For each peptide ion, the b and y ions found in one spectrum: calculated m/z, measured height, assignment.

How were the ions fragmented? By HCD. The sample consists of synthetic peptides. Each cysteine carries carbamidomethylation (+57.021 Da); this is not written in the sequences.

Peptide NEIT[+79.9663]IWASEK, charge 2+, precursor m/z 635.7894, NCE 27
[244.093, 100] <b2>
[620.304, 97] <y5>
[1027.486, 66] <y8>
[357.177, 59] <b3>
[147.113, 57] <y1>
[914.402, 41] <y7>
[363.187, 30] <y3>
[434.225, 29] <y4>
[733.388, 24] <y6>
[514.247, 15] <y8++>

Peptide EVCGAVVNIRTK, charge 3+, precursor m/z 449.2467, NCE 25
[559.311, 100] <y10++>
[479.296, 93] <y9++>
[631.389, 18] <y5>
[415.266, 16] <y7++>
[730.457, 16] <y6>
[365.732, 11] <y6++>
[450.785, 10] <y8++>
[229.118, 5] <b2>
[829.525, 5] <y7>
[517.346, 4] <y4>
[316.198, 3] <y5++>
[404.262, 3] <y3>
[608.845, 3] <y11++>
[147.113, 1] <y1>
[517.208, 1] <b5>
[900.562, 1] <y8>

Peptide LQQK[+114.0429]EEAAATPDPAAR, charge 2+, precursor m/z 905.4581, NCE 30
[414.246, 100] <y4>
[626.326, 59] <y6>
[869.448, 43] <y9>
[727.373, 41] <y7>
[798.410, 41] <y8>
[1198.570, 38] <y12>
[940.485, 33] <y10>
[1069.527, 32] <y11>
[242.150, 19] <b2>
[784.887, 18] <y14++>
[941.469, 17] <b7>
[1440.708, 16] <y13>
[1083.543, 15] <b9>
[1184.591, 15] <b10>
[870.432, 14] <b6>
[1012.506, 14] <b8>
[741.389, 10] <b5>
[370.208, 9] <b3>
[612.346, 9] <b4>
[175.119, 8] <y1>
[848.916, 7] <y15++>
[1568.766, 6] <y14>
[1396.670, 5] <b12>
[720.857, 4] <y13++>
[246.156, 3] <y2>
[1635.797, 3] <b15>
[529.273, 2] <y5>